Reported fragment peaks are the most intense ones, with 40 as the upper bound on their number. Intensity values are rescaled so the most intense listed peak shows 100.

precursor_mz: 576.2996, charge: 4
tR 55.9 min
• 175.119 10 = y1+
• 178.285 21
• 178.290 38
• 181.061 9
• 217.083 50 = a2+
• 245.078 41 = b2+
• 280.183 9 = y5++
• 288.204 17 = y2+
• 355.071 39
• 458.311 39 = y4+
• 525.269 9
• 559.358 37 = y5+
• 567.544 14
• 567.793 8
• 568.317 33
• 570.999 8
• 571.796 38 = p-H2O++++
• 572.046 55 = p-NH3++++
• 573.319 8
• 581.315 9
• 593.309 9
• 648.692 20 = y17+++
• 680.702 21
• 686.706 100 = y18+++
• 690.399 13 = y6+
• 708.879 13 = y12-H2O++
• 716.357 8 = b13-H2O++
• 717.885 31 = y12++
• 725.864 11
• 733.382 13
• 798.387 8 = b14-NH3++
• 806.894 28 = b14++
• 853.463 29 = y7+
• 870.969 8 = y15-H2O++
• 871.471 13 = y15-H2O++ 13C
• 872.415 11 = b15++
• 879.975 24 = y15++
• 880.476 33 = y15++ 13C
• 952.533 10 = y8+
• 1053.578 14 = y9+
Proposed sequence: DENGKPQVPFHTVYMTGLIR
Probability correct: 99%
Mods: none
Formula: C103H160N28O30S
Monoisotopic mass: 2301.1576 Da
Error: +5.1 ppm
Bonds covered: 12 of 19
Species: Escherichia coli
Precursor neutral mass: 2301.169 Da
Residues whose order the peaks leave open: D1-E2, G4-K5, P6-V8, P9-H11, G17-L18

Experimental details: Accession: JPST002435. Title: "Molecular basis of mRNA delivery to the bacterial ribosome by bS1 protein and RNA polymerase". Taxon: Escherichia coli. Sample details: fraction: peptide SEC fraction 8. Peptides were produced with trypsin as the protease. Precursors were fragmented using HCD; instrument: Orbitrap Fusion Lumos.